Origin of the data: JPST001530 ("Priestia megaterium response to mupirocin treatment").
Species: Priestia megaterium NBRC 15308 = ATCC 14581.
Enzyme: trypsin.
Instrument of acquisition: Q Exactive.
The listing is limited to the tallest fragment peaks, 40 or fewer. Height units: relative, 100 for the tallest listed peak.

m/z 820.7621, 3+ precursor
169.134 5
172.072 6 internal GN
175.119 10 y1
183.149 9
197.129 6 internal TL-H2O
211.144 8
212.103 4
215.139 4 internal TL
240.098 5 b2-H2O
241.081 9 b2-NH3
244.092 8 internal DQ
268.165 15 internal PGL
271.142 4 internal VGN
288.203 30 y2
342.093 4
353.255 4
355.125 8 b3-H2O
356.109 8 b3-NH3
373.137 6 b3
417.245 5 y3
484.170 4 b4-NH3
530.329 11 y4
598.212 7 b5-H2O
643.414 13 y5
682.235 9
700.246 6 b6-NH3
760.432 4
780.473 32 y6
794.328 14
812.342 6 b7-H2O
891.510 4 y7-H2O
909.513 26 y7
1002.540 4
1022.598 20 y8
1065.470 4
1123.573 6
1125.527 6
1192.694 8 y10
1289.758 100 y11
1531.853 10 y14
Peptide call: QEDQDTLVGNAPGLIEHLLEIR, confident
Modifications: none | Chemical formula: C106H174N30O37 | Matched intensity: 82% | Bonds covered: 12 of 21 | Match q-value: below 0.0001